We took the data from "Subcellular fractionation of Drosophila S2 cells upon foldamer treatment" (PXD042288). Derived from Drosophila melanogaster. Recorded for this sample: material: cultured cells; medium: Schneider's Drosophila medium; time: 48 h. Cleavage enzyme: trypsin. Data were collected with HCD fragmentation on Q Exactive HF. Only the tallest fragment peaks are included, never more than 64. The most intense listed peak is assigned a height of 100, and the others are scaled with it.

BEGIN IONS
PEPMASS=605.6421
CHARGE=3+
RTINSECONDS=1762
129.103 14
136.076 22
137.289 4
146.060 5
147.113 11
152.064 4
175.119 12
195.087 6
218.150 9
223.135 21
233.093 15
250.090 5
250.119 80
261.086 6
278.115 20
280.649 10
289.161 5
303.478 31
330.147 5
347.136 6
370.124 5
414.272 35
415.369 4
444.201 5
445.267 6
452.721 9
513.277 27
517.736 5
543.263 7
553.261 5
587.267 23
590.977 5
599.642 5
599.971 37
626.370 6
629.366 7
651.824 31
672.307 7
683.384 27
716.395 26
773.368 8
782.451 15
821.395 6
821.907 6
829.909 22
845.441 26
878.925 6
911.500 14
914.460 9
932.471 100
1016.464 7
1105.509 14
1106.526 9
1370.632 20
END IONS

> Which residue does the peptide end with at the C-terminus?
The residue is arginine (R).

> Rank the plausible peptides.
RLQDIGVENTEDNRR
Posterior probability: 99%
Other candidates: n/a

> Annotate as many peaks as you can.
175.119  y1
445.267  y3
223.135  y3^2
280.649  y4^2
452.721  y7^2
651.824  y11^2
773.368  y13^2
829.909  y14^2
513.277  b4
626.370  b5
683.384  b6
782.451  b7
911.500  b8
543.263  y4-NH3
672.307  y5-NH3
444.201  y7-NH3^2
821.395  y14-NH3^2
599.642  precursor-H2O^3
599.971  precursor-NH3^3